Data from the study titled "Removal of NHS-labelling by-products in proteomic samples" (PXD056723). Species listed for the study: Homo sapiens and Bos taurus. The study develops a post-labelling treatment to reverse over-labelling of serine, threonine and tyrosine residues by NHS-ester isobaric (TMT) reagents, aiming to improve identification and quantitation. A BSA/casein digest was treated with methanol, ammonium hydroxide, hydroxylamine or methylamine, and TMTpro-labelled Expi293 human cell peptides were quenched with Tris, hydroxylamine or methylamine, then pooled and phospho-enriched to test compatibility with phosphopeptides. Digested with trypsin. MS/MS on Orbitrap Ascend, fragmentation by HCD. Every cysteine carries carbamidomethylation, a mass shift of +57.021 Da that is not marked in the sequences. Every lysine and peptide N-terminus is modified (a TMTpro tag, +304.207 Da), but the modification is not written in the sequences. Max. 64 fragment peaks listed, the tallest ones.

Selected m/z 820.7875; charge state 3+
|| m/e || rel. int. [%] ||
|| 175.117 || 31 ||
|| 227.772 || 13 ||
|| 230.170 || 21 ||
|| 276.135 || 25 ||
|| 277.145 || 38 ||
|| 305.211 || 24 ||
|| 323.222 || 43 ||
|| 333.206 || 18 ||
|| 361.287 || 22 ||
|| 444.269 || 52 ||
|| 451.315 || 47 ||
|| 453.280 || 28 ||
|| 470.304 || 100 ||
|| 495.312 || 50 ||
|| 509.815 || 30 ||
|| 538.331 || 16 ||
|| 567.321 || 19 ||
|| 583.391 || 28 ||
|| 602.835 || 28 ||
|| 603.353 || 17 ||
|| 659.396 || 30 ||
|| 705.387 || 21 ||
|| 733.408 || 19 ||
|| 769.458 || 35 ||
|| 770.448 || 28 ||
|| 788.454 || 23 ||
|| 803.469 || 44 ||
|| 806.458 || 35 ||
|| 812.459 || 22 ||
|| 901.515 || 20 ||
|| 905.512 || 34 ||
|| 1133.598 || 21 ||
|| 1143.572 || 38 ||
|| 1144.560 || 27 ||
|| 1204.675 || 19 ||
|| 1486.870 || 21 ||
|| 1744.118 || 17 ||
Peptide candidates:
#1 TLWTVLDAIDQMWLPVVR (very likely)
Modifications: only the fixed ones
Formula: C109[13C]7H183N25[15N]2O29S
Mass error: -6.7 ppm
Share of listed intensity explained: 33%
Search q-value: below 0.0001
Precursor neutral mass: 2459.341 Da
Order not shown by the fragments: T1-T4, V5-A8, D10-M12, P15-V17
Peak annotations:
  175.117 y1
  305.211 tag ion
  453.280 y4-NH3
  470.304 y4
  583.391 y5
  769.458 y6
  788.454 b4-H2O
  806.458 b4
  1143.572 y9
  1204.675 b8